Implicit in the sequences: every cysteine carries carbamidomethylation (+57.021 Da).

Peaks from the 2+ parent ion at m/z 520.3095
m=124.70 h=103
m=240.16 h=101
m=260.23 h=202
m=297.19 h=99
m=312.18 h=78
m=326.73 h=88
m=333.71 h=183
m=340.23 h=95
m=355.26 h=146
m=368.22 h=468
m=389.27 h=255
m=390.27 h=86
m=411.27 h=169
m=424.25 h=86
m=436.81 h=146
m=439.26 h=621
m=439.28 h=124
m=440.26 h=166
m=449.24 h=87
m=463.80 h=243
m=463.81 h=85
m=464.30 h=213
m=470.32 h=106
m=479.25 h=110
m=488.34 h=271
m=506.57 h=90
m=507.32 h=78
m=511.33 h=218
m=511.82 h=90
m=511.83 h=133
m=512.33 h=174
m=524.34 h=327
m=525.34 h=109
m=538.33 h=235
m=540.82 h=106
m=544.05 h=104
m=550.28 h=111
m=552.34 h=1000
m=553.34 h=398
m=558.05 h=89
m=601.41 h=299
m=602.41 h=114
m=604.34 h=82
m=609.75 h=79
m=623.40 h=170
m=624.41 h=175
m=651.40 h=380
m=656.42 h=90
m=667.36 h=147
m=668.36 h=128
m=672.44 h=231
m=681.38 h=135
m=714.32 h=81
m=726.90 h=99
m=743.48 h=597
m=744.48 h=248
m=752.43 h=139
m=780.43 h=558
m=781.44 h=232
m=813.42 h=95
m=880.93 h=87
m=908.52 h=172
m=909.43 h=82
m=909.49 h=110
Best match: [Gln->pyro-Glu]-QGKAAIVEKL
Assignment confidence: secure, 99%
Formula: C47H82N12O14
Theoretical neutral mass: 1038.6073 Da
Precursor mass error: -2.8 ppm
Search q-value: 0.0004
Order not shown by the fragments: Q1-K3
What each peak is:
260.23 y2+
389.27 y3+
488.34 y4+
601.41 y5+
672.44 y6+
743.48 y7+
297.19 b3+
368.22 b4+
439.26 b5+
552.34 b6+
651.40 b7+
780.43 b8+
908.52 b9+
470.32 y4-H2O+
340.23 a4+
511.33 prec-H2O++
390.27 y3+ isotope
553.34 b6+ isotope
602.41 y5+ isotope
744.48 y7+ isotope
781.44 b8+ isotope
909.43 b9+ isotope

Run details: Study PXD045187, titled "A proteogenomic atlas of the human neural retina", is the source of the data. Taxon: Homo sapiens. Conditions of this sample: material: neural retina; clinical group: healthy (no visual impairment). Digested with chymotrypsin. Instrument for these spectra: timsTOF Pro 2. Low-resolution MS/MS; allow 0.5 m/z on fragment masses.